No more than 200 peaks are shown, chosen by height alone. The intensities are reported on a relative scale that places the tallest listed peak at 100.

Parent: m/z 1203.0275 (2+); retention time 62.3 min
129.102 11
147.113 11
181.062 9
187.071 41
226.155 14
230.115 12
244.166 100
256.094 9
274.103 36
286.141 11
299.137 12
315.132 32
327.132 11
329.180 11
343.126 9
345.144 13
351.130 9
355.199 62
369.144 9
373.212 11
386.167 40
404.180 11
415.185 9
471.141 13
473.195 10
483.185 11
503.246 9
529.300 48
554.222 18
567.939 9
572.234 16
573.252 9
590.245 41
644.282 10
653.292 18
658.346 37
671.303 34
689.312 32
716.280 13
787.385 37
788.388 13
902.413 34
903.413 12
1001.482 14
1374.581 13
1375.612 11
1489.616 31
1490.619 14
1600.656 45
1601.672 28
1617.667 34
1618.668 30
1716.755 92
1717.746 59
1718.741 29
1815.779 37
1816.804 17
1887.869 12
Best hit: GESSSAAVVQDDEEVDEEGVEPK [near certain]
Elemental formula: C97H153N25O46 | Calculated monoisotopic mass: 2404.0402 Da | Error: +0.1 ppm | Backbone bonds with an ion: 15 of 22 | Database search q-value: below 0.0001 | Measured neutral mass: 2404.040 Da
Marked peaks: y1 = 147.11, y2 = 244.17, y3 = 373.21, y5 = 529.30, y6 = 658.35, y7 = 787.39, y8 = 902.41, y9 = 1001.48, y12 = 1374.58, y13 = 1489.62, y14 = 1617.67, y15 = 1716.76, b2 = 187.07, b3 = 274.10, b7 = 590.25, b8 = 689.31, y1-H2O = 129.10, y2-H2O = 226.16, y3-H2O = 355.20, b3-H2O = 256.09, b4-H2O = 343.13, b7-H2O = 572.23, b8-H2O = 671.30, b16-H2O = 1600.66, int SAA = 230.12, int EGV = 286.14, int SAAV = 329.18, int EEGV = 415.19, y7 13C = 788.39, y8 13C = 903.41, y13 13C = 1490.62, b16-H2O 13C = 1601.67, y14 13C = 1618.67, y15 13C = 1717.75, y15 13C2 = 1718.74

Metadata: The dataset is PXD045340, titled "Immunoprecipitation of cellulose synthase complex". The sample material stems from Arabidopsis thaliana. Experimental condition: material: seedlings; genotype: expressing LTi6b-GFP; treatment: control bait LTi6b-GFP; time: 10 days old; extract: GFP-Trap immunoprecipitation, on-bead trypsin digest. Enzyme: trypsin. Fragmentation by HCD; spectra measured on Q Exactive.